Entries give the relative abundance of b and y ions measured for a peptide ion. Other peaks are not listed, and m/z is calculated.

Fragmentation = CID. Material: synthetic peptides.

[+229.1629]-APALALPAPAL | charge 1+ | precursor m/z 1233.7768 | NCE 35
```text
398.260;1 b2
468.282;4 y5
469.297;8 b3
581.366;3 y6
582.381;22 b4
652.403;2 y7
653.418;55 b5
765.487;3 y8
766.502;100 b6
863.555;5 b7
933.577;13 y10
934.592;42 b8
1102.682;11 b10
```

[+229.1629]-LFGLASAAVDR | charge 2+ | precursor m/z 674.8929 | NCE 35
```text
290.146;4 y2
343.254;52 b1
345.182;2 y7(2+)
389.214;4 y3
401.725;3 y8(2+)
430.235;2 y9(2+)
460.251;7 y4
490.323;37 b2
531.289;9 y5
547.344;24 b3
618.321;23 y6
660.428;38 b4
689.358;30 y7
731.465;26 b5
802.442;15 y8
818.497;12 b6
859.463;58 y9
889.534;18 b7
960.572;37 b8
1006.532;100 y10
1059.640;16 b9
1174.667;85 b10
```

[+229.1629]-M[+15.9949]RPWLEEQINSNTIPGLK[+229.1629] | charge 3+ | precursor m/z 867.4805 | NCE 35
```text
377.206;5 b1
643.434;100 y4
658.337;3 b8(2+)
714.879;4 b9(2+)
756.518;8 y5
771.900;3 b10(2+)
815.416;5 b11(2+)
816.439;2 b4
836.459;6 y13(2+)
857.566;2 y6
929.523;2 b5
971.609;13 y7
979.504;24 b14(2+)
1058.565;3 b6
1113.083;2 b17(2+)
1172.684;3 y9
1428.751;1 b9
```